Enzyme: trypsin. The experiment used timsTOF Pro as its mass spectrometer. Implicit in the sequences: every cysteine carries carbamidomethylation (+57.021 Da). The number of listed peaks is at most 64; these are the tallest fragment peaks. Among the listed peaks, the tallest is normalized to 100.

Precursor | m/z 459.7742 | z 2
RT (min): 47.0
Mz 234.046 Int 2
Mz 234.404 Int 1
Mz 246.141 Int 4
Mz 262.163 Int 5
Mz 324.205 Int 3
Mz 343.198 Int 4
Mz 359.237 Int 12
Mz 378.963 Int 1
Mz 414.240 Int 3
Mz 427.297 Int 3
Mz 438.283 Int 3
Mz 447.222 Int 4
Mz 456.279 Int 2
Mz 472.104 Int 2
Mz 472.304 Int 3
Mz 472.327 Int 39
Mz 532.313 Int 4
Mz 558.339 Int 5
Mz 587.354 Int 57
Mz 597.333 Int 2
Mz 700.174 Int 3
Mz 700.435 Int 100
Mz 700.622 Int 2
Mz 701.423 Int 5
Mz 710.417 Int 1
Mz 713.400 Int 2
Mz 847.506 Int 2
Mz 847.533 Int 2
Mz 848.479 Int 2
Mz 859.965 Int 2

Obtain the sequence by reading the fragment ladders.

At charge 2+, a precursor m/z of 459.7742 gives a neutral mass of 917.534 Da.

Series: y; read from: C-terminus; start: water plus a proton (19.018):
y(n) 359.237: +340.219 = a gap, not read here
y(n) 472.327: +113.090 = L/I
y(n) 587.354: +115.027 = D
y(n) 700.435: +113.081 = L/I
y(n) 847.506: +147.071 = F
The gap from the last y ion to the whole peptide (MH+) is 71.04, which corresponds to A

Together the steps give AFLDL[gap 340.219], with each open stretch written as its mass. Any L could be I.

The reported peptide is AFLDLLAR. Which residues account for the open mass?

- LAR: calculated 340.222, observed 340.219
Whole peptide: calculated 917.533 Da, measured 917.534.

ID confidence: confident, 99%
Labelled peaks: [(359.24, "y(3)"), (447.22, "b(4)"), (472.33, "y(4)"), (587.35, "y(5)"), (700.44, "y(6)"), (847.51, "y(7)")]